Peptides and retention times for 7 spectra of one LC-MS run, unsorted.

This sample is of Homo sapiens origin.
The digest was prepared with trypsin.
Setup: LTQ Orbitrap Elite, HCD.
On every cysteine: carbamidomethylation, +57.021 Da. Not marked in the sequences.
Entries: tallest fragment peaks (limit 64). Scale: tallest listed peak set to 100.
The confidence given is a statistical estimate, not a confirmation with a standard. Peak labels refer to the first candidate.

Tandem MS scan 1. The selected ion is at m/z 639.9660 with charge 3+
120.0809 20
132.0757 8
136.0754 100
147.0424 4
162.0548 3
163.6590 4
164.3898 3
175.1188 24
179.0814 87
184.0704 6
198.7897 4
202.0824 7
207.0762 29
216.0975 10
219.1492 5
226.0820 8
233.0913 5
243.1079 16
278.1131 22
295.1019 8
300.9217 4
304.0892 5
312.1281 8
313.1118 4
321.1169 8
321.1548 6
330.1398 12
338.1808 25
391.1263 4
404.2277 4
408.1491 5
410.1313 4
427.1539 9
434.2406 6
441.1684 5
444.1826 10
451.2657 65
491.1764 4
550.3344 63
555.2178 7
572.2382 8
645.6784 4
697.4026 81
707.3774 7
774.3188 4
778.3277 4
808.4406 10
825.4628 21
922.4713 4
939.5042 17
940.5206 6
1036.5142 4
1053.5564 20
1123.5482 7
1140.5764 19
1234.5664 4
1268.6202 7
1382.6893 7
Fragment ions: 175.1188 is y1 +R; 338.1808 is y2 +Y; 451.2657 is y3 +L; 550.3344 is y4 +V; 697.4026 is y5 +F; 825.4628 is y6 +Q; 939.5042 is y7 +N; 1053.5564 is y8 +N; 1140.5764 is y9 +S; 1268.6202 is y10 +Q; 1382.6893 is y11 +N; 207.0762 is b1 +(carb)-Y; 321.1169 is b2 +N; 408.1491 is b3 +S; 321.1548 is y2-NH3; 434.2406 is y3-NH3; 808.4406 is y6-NH3; 922.4713 is y7-NH3; 1036.5142 is y8-NH3; 1123.5482 is y9-NH3; 304.0892 is b2-NH3; 391.1263 is b3-NH3; 179.0814 is a1; 184.0704 is int(NS-H2O); 202.0824 is int(NS); 216.0975 is int(SQ); 243.1079 is int(QN); 312.1281 is int(NSQ-H2O); 330.1398 is int(NSQ); 444.1826 is int(NSQN); 120.0809 is imm F; 136.0754 is imm Y
Peptide: (carb)-YNSQNQSNNQFVLYR
Conf.: high
tR = 94.4 min

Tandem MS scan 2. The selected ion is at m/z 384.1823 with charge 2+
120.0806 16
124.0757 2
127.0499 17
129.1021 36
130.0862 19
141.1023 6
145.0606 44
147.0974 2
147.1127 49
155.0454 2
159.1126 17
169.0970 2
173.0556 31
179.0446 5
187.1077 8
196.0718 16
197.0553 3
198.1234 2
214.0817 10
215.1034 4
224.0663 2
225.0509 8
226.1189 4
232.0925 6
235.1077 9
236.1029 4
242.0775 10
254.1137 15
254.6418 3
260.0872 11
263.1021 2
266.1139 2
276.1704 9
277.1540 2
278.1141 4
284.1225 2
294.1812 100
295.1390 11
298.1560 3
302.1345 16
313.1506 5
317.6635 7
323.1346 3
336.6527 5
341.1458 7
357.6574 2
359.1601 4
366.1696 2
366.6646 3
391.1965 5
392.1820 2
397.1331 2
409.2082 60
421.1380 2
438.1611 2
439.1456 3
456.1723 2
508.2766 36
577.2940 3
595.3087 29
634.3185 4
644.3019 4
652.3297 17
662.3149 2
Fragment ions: 147.1127 is y1 +K; 294.1812 is y2 +F; 409.2082 is y3 +D; 508.2766 is y4 +V; 254.6418 is y4++; 595.3087 is y5 +S; 298.1560 is y5++; 652.3297 is y6 +G; 173.0556 is b2 +DG; 260.0872 is b3 +S; 359.1601 is b4 +V; 129.1021 is y1-H2O; 130.0862 is y1-NH3; 276.1704 is y2-H2O; 277.1540 is y2-NH3; 391.1965 is y3-H2O; 392.1820 is y3-NH3; 577.2940 is y5-H2O; 634.3185 is y6-H2O; 317.6635 is y6-H2O++; 155.0454 is b2-H2O; 242.0775 is b3-H2O; 341.1458 is b4-H2O; 456.1723 is b5-H2O; 145.0606 is a2; 232.0925 is a3; 159.1126 is int(SV-CO); 169.0970 is int(SV-H2O); 187.1077 is int(SV); 215.1034 is int(VD); 235.1077 is int(DF-CO); 263.1021 is int(DF); 284.1225 is int(SVD-H2O); 302.1345 is int(SVD); 120.0806 is imm F
Peptide: DGSVDFK
Conf.: very high
tR = 28.0 min

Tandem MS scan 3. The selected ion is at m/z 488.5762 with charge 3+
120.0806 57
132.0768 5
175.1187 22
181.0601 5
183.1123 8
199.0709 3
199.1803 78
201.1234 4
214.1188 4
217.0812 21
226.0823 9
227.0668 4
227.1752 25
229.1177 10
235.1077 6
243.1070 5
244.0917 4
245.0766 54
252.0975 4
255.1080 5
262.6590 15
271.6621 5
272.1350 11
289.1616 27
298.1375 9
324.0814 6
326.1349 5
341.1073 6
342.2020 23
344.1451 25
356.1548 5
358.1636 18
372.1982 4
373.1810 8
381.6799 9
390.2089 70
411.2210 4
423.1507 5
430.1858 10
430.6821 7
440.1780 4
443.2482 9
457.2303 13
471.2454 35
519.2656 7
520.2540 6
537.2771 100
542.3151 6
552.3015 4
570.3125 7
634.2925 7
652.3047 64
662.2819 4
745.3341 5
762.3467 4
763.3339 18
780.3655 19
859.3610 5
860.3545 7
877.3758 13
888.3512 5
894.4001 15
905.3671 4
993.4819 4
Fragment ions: 175.1187 is y1 +R; 289.1616 is y2 +N; 390.2089 is y3 +T; 537.2771 is y4 +F; 652.3047 is y5 +D; 780.3655 is y6 +Q; 894.4001 is y7 +N; 993.4819 is y8 +V; 227.1752 is b2 +LI; 342.2020 is b3 +D; 471.2454 is b4 +E; 570.3125 is b5 +V; 272.1350 is y2-NH3; 372.1982 is y3-H2O; 373.1810 is y3-NH3; 519.2656 is y4-H2O; 520.2540 is y4-NH3; 634.2925 is y5-H2O; 762.3467 is y6-H2O; 763.3339 is y6-NH3; 381.6799 is y6-H2O++; 877.3758 is y7-NH3; 552.3015 is b5-H2O; 199.1803 is a2; 443.2482 is a4; 542.3151 is a5; 201.1234 is int(ID-CO); 214.1188 is int(VN); 217.0812 is int(DE-CO); 227.0668 is int(DE-H2O); 229.1177 is int(ID); 243.1070 is int(NQ); 244.0917 is int(QD); 245.0766 is int(DE); 326.1349 is int(DEV-H2O); 344.1451 is int(DEV); 358.1636 is int(IDE); 457.2303 is int(IDEV); 120.0806 is imm F
Peptide: LIDEVNQDFTNR
Conf.: very high
tR = 60.0 min

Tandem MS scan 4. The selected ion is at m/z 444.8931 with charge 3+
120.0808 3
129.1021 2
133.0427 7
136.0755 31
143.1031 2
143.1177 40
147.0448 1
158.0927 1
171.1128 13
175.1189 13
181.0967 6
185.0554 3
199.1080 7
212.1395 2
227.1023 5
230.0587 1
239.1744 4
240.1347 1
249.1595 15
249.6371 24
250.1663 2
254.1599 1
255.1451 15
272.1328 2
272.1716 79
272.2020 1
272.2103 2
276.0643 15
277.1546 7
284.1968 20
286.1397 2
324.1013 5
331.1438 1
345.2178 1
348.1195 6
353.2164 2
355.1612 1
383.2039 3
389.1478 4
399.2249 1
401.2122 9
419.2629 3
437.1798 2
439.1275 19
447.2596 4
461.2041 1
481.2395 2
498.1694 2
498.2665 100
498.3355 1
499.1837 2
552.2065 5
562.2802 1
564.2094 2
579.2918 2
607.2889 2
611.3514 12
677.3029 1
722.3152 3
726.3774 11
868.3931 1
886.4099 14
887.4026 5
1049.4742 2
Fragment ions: 175.1189 is y1 +R; 272.1716 is y2 +P; 401.2122 is y3 +E; 498.2665 is y4 +P; 249.6371 is y4++; 611.3514 is y5 +L; 726.3774 is y6 +D; 886.4099 is y7 +C; 1049.4742 is y8 +Y; 171.1128 is b2 +GL; 284.1968 is b3 +L; 447.2596 is b4 +Y; 607.2889 is b5 +C; 722.3152 is b6 +D; 158.0927 is y1-NH3; 254.1599 is y2-H2O; 255.1451 is y2-NH3; 383.2039 is y3-H2O; 481.2395 is y4-NH3; 868.3931 is y7-H2O; 143.1177 is a2; 419.2629 is a4; 579.2918 is a5; 199.1080 is int(PE-CO); 227.1023 is int(PE); 249.1595 is int(LY-CO); 276.0643 is int(CD); 277.1546 is int(LY); 324.1013 is int(YC); 389.1478 is int(CDL); 439.1275 is int(YCD); 133.0427 is imm C(cam); 136.0755 is imm Y
Peptide: GLLYCDLPEPR
Conf.: very high
tR = 83.5 min

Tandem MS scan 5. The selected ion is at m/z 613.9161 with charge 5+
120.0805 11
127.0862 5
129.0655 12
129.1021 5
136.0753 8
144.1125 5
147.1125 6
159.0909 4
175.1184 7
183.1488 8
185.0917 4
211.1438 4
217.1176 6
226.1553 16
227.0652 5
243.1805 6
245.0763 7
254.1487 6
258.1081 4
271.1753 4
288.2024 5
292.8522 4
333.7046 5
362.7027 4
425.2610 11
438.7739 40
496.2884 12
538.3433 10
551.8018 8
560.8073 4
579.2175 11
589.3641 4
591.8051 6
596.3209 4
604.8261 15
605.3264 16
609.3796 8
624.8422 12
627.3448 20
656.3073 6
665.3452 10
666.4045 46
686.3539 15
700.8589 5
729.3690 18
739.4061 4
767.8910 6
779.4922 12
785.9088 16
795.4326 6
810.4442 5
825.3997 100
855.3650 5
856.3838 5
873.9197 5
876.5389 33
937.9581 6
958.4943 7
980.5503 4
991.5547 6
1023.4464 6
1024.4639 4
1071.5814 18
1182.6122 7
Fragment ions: 175.1184 is y1 +R; 288.2024 is y2 +L; 425.2610 is y3 +H; 538.3433 is y4 +I; 609.3796 is y5 +A; 666.4045 is y6 +G; 333.7046 is y6++; 779.4922 is y7 +L; 876.5389 is y8 +P; 438.7739 is y8++; 292.8522 is y8+++; 991.5547 is y9 +D; 496.2884 is y9++; 560.8073 is y10++ +E; 596.3209 is y11++ +A; 624.8422 is y12++ +G; 627.3448 is b5; 362.7027 is b6++ +P; 795.4326 is b7 +A; 958.4943 is b8 +Y; 1071.5814 is b9 +L; 604.8261 is b10++ +H; 686.3539 is b11++ +Y; 767.8910 is b12++ +Y; 825.3997 is b13++ +D; 873.9197 is b14++ +P; 937.9581 is b16++ +AG; 271.1753 is y2-NH3; 551.8018 is y10-H2O++; 129.0655 is int(AG); 183.1488 is int(PL-CO); 211.1438 is int(PL); 227.0652 is int(ED-H2O); 245.0763 is int(ED); 258.1081 is int(GAE); 579.2175 is int(HYYD); 136.0753 is imm Y; 605.3264 is b10++ M+1
Peptide: ILREDPAYLHYYDPAGAEDPLGAIHLR
Conf.: very high
tR = 103.9 min

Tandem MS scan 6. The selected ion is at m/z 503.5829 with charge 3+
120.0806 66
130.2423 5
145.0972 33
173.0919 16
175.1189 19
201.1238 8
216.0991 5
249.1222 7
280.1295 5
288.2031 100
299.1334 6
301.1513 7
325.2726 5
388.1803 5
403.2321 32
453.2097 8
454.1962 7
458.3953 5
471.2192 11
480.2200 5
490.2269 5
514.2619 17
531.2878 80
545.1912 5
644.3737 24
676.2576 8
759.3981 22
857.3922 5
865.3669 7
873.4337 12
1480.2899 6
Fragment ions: 175.1189 is y1 +R; 288.2031 is y2 +L; 403.2321 is y3 +D; 531.2878 is y4 +Q; 644.3737 is y5 +L; 759.3981 is y6 +D; 873.4337 is y7 +N; 173.0919 is b2 +TA; 301.1513 is b3 +Q; 388.1803 is b4 +S; 865.3669 is b8; 514.2619 is y4-NH3; 471.2192 is b5-H2O; 145.0972 is a2; 216.0991 is int(QS); 249.1222 is int(TF); 490.2269 is int(FNDL); 120.0806 is imm F
Peptide: TAQSTFNDLQDLR
Conf.: very high
tR = 70.8 min

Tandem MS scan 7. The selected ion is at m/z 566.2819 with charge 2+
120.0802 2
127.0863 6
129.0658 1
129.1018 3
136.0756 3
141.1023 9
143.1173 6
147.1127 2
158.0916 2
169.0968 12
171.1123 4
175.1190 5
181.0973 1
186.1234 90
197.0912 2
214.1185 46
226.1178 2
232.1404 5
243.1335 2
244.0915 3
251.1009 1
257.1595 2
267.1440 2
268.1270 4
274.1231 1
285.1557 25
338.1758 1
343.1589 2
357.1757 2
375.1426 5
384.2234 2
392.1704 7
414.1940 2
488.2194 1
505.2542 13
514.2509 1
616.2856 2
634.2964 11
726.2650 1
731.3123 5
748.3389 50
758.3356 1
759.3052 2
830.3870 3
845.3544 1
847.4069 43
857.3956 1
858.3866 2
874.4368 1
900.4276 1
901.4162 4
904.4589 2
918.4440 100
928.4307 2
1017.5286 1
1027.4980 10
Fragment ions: 175.1190 is y1 +R; 232.1404 is y2 +G; 392.1704 is y3 +C; 505.2542 is y4 +L; 634.2964 is y5 +E; 748.3389 is y6 +N; 847.4069 is y7 +V; 918.4440 is y8 +A; 214.1185 is b2 +NV; 285.1557 is b3 +A; 384.2234 is b4 +V; 900.4276 is b8; 158.0916 is y1-NH3; 375.1426 is y3-NH3; 616.2856 is y5-H2O; 731.3123 is y6-NH3; 830.3870 is y7-NH3; 901.4162 is y8-NH3; 197.0912 is b2-NH3; 267.1440 is b3-H2O; 268.1270 is b3-NH3; 186.1234 is a2; 257.1595 is a3; 143.1173 is int(VA-CO); 171.1123 is int(VA); 243.1335 is int(EL); 244.0915 is int(NE); 274.1231 is int(LC); 343.1589 is int(VNE); 357.1757 is int(NEL)
Peptide: NVAVNELCGR
Conf.: very high
tR = 35.5 min